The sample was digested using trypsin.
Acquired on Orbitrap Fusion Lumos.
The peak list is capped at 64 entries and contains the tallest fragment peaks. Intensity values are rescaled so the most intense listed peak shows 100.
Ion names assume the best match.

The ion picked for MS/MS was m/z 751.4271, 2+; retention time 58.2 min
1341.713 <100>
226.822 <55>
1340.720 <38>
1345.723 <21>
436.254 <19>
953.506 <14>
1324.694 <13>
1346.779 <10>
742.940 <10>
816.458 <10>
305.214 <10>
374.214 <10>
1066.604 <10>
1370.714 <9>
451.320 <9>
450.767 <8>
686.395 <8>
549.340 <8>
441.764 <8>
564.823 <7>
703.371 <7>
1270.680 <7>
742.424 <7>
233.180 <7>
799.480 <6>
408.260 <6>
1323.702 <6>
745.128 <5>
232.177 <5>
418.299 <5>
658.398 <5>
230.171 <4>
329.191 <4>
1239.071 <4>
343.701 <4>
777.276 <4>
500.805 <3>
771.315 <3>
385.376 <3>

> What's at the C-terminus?
It is arginine (R).

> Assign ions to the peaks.
  305.214 cleaved tag
  374.214 y3
  408.260 a1
  436.254 b1
  441.764 b5-18^2
  450.767 b5^2
  549.340 b2
  564.823 b7^2
  658.398 a3
  686.395 b3
  703.371 y6
  742.424 prec-18^2
  799.480 b4
  816.458 y7
  953.506 y8
  1066.604 y9

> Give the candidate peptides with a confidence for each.
[TMTpro]-MLHLTVEQAR
P(correct): 99%

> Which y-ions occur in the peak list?
y3, y6, y7, y8 and y9.

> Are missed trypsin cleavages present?
None present.

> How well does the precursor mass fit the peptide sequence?
The calculated m/z is 751.4276, so the error is -0.7 ppm.